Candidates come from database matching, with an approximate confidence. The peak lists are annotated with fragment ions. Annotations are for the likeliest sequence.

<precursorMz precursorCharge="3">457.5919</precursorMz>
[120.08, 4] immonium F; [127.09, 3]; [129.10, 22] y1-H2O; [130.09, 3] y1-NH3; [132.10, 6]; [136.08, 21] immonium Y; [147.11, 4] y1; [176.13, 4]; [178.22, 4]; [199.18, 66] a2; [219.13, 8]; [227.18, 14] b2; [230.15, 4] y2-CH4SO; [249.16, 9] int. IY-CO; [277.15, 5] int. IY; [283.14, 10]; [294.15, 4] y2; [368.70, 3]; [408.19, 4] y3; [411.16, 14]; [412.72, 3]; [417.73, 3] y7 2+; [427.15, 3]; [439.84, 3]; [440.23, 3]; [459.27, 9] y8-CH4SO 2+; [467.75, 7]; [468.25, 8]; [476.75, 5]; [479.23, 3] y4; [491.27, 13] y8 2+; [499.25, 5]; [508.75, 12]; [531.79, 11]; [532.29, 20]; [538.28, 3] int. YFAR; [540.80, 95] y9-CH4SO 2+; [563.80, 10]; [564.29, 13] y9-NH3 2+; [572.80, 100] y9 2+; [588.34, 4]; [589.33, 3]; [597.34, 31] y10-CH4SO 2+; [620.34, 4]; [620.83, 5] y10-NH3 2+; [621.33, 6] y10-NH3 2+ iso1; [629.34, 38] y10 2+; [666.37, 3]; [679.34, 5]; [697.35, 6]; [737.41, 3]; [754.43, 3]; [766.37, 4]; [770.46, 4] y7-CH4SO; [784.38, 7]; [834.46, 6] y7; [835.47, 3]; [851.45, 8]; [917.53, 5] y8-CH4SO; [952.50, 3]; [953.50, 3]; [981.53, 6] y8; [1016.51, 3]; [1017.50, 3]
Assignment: IIYFARKANM(ox)K
Match probability: 99%
Theoretical neutral mass: 1369.7540 Da
Precursor mass error: -0.1 ppm
Backbone bonds with an ion: 8 of 10
Protein: Vascular cell adhesion protein 1 (VCAM1, P19320)
Observed mass: 1369.754 Da
Residues the ladder does not order: A5-K7

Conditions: The analysed material came from Homo sapiens. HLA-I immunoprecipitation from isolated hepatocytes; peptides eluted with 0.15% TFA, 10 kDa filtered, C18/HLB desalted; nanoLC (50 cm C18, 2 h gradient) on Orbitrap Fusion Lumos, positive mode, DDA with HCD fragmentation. Experimental condition: extract: HLA-I bound peptides (immunoprecipitation). These peptides were analyzed without prior protease digestion. The measurements used Orbitrap Fusion Lumos as the mass spectrometer and HCD for fragmentation.